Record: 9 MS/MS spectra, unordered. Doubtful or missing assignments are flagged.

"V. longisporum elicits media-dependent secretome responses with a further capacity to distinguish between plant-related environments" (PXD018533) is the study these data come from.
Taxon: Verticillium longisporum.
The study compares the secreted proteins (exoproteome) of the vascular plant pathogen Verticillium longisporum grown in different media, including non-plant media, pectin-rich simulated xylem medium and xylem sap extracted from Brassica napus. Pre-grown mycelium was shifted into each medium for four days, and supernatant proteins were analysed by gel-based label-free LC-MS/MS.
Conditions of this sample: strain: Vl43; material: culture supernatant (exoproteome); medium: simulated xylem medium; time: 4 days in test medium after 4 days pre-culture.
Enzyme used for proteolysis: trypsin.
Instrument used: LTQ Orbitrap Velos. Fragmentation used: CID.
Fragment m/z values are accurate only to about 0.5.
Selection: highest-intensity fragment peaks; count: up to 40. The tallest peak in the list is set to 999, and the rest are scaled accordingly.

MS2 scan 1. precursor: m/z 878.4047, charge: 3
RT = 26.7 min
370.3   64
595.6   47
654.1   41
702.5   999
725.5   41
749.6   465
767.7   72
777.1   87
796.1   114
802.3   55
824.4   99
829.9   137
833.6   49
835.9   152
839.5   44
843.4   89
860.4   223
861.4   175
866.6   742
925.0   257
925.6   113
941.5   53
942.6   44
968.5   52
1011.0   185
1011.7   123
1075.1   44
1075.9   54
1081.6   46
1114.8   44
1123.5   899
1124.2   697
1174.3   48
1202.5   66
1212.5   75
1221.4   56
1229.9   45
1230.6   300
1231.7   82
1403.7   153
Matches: {"GATGTPQGDC(+57.02)RD(+14.02)PPQLENSNVYSR": "medium, 70%", "GATGTPQGDC(+57.02)R(+14.02)DPPQLENSNVYSR": "very low, 15%"}
Annotation for the first candidate: 702.5 [y12²⁺] | 1123.5 [y19²⁺] | 749.6 [y19³⁺] | 925.0 [y15²⁺] | 1011.0 [y17²⁺] | 1403.7 [y12] | 835.9 [y22³⁺ or y14-H2O²⁺] | 829.9 [y22-H2O³⁺] | 824.4 [b16-H2O²⁺] | 777.1 [b15²⁺] | 1212.5 [b12-H2O] | 1202.5 [y21²⁺] | 370.3 [b5-H2O] | 802.3 [y21³⁺] | 968.5 [y8] | 833.6 [b16²⁺] | 1174.3 [y20²⁺] | 1081.6 [y9] | 1229.9 [b23²⁺] | 839.5 [y7] | 1075.1 [y18²⁺] | 654.1 [y11²⁺] | 725.5 [y6]

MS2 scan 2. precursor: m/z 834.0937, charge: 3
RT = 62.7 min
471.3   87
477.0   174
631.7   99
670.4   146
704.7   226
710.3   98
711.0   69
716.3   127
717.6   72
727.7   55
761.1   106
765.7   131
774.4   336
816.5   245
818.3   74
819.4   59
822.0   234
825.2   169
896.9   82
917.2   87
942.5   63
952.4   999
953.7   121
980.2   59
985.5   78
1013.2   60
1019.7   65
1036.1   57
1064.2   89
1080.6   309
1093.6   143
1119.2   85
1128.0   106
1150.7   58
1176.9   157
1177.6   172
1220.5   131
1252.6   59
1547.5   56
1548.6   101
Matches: {"SILDTSSQ(+0.98)FLQQAQPFEAYVVK": "low, 60%", "SILDTSSQFLQQ(+0.98)AQPFEAYVVK": "very low, 5%"}
Annotation for the first candidate: 952.4 [y8] | 774.4 [b14²⁺] | 1080.6 [y9] | 704.7 [y12²⁺] | 477.0 [y8²⁺] | 1177.6 [b21²⁺] | 1093.6 [b10] | 1128.0 [b20²⁺] | 761.1 [y13²⁺] | 1548.6 [b14] | 1119.2 [b20-H2O²⁺] | 896.9 [b16²⁺] | 711.0 [b13²⁺] | 942.5 [y16²⁺] | 1150.7 [y20²⁺]

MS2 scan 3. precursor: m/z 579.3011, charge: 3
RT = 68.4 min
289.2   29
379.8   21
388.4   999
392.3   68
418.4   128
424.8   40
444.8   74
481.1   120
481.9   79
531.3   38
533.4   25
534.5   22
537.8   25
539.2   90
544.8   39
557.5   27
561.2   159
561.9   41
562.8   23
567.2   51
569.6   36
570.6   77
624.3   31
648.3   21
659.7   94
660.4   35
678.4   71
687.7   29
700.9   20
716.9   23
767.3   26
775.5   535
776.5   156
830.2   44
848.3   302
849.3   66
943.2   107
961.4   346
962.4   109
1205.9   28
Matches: no peptide assigned

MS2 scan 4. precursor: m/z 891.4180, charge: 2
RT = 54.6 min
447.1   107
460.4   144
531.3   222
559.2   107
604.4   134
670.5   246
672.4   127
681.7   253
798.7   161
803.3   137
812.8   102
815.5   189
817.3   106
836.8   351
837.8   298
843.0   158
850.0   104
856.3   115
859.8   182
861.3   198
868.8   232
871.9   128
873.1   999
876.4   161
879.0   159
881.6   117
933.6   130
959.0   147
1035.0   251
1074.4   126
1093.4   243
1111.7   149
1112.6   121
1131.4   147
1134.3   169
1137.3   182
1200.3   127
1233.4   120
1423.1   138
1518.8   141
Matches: {"(+27.99)-LNGGDWC(+57.02)GTYVATIAR": "very low, 35%"}
Annotation: 531.3 [y5] | 1134.3 [b10-H2O] | 1111.7 [y10] | 460.4 [y4] | 1518.8 [b14-H2O] | 803.3 [a7] | 1112.6 [y10 isotope] | 1233.4 [b11-H2O]

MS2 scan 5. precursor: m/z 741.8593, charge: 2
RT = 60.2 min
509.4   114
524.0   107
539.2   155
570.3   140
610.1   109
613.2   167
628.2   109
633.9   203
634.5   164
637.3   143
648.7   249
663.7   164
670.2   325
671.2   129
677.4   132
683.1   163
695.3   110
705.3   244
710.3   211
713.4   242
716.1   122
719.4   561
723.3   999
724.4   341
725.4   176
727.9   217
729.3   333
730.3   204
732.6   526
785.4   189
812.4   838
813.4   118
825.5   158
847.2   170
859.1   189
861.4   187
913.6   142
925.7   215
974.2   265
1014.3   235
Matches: {"Q(-17.03)EDLTQYLNTFK": "very low, 35%"}
Annotation: 732.6 [prec-H2O²⁺] | 974.2 [b8] | 1014.3 [y8] | 785.4 [y6] | 861.4 [b7] | 913.6 [y7] | 570.3 [b5]

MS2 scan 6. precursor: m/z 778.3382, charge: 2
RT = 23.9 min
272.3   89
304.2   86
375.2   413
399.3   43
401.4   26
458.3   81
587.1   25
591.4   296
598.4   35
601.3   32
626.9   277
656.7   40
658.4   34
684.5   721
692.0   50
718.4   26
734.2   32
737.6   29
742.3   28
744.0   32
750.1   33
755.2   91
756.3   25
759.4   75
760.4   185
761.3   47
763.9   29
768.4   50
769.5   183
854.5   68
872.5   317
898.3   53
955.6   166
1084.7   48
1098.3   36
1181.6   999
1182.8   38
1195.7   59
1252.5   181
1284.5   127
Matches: {"C(+57.02)E(+14.02)APEGDVPEGEPR": "fairly high, 90%"}
Precursor mass error: -0.1 ppm | Protein: AA1-like domain-containing protein (BN1708_007428, A0A0G4M056) | Order not fixed by the main ion series: C1-E2, D7-V8, P9-E10, P13-R14
Annotation: 1181.6 [y11] | 684.5 [y6] | 375.2 [b3] | 872.5 [b8] | 591.4 [y11²⁺] | 626.9 [y12²⁺] | 769.5 [prec-H2O²⁺] | 1252.5 [y12] | 955.6 [y9] | 1284.5 [b12] | 755.2 [b7-H2O] | 272.3 [y2] | 304.2 [b2] | 458.3 [y4] | 854.5 [b8-H2O] | 1084.7 [y10] | 658.4 [b6] | 601.3 [b5] | 401.4 [y3] | 756.3 [b7-H2O isotope]

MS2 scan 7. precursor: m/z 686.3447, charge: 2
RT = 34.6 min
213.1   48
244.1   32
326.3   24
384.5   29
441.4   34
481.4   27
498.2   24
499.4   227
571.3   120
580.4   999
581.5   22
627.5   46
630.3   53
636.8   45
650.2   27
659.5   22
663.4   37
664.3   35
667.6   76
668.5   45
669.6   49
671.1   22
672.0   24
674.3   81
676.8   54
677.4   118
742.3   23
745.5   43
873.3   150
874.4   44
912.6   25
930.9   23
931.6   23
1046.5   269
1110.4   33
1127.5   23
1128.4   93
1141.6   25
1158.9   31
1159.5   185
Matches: {"VIIN(+0.98)GEN(+0.98)MPGTPK": "high, 99%"}
Precursor mass error: -0.2 ppm | Order not fixed by the main ion series: P9-T11, P12-K13
Annotation: 580.4 [y11²⁺] | 1046.5 [y10] | 499.4 [y5] | 1159.5 [y11] | 873.3 [b8] | 571.3 [y11-H2O²⁺] | 677.4 [prec-H2O²⁺] | 1128.4 [b11] | 630.3 [y6] | 213.1 [b2] | 627.5 [b6] | 636.8 [y12²⁺] | 745.5 [y7] | 441.4 [b4] | 1110.4 [b11-H2O] | 244.1 [y2] | 1141.6 [y11-H2O] | 498.2 [b5] | 326.3 [b3] | 742.3 [b7]

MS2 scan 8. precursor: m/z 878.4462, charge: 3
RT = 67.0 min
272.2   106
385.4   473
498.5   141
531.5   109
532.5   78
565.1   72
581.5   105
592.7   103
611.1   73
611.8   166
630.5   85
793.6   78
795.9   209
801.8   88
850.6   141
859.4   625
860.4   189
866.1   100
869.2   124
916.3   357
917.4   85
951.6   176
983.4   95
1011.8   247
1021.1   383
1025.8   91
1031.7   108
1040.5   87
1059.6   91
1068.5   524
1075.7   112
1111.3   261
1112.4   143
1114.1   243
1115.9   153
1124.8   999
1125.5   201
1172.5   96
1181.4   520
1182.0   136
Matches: {"NEYWPLISNVADN(+0.98)GYDGLLIIPR": "medium, 70%", "NEYWPLISN(+0.98)VADNGYDGLLIIPR": "very low, 10%"}
Annotation for the first candidate: 1124.8 [b20²⁺] | 859.4 [y16²⁺] | 1068.5 [b19²⁺] | 385.4 [y3] | 1021.1 [y19²⁺] | 916.3 [y17²⁺] | 1114.1 [y20²⁺] | 611.8 [y5] | 850.6 [y16-H2O²⁺] | 498.5 [y4] | 1182.0 [b21²⁺] | 272.2 [y2] | 1059.6 [y9 or b19-H2O²⁺]

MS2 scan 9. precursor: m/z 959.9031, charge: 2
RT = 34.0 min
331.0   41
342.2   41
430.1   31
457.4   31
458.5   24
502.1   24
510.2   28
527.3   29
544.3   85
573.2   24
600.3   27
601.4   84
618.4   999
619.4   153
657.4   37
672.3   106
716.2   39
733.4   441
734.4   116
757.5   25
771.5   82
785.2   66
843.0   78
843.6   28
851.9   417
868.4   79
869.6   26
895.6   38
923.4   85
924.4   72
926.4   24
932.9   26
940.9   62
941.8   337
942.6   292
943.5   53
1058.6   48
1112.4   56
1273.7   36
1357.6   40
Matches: {"ESPC(+57.02)GDNTTWNLSGN(-17.03)GAR": "very low, 35%"}
Annotation: 618.4 [a6] | 851.9 [y16²⁺] | 544.3 [y6] | 771.5 [y8] | 1058.6 [y10] | 1357.6 [b12-H2O] | 895.6 [y17²⁺] | 657.4 [y7] | 1273.7 [y12] | 457.4 [y5] | 527.3 [y6-NH3]